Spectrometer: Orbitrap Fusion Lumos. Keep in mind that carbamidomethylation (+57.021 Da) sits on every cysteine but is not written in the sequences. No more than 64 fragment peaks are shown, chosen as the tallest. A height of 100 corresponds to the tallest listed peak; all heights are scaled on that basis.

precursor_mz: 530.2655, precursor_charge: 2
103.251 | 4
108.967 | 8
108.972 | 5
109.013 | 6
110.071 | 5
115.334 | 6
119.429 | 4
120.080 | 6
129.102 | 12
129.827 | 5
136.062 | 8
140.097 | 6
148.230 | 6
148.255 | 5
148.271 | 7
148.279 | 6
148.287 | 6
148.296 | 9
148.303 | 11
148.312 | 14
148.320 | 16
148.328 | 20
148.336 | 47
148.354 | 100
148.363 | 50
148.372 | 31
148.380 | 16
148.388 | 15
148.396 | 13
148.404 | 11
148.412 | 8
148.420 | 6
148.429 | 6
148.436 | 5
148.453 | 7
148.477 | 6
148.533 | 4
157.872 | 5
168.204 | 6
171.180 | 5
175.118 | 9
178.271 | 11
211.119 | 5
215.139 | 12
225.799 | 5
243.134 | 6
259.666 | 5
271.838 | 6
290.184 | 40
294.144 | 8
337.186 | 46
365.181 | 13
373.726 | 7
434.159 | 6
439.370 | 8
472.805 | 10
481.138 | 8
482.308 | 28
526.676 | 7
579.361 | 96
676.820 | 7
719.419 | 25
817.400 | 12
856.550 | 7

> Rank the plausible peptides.
EIS(+79.97)APPPIR
Conf.: secure, 99%
Other contenders: -

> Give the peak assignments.
mz,ion
175.118,y1 +R
482.308,y4 +PPI
579.361,y5 +P
290.184,y5++
817.400,y7 +S(+79.97)A
243.134,b2 +EI
719.419,y7-H3PO4
215.139,a2

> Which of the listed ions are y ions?
y1, y4, y5 and y7.

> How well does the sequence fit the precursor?
Using the theoretical m/z of 530.2654, one obtains an error of +0.3 ppm.

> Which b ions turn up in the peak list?
b2.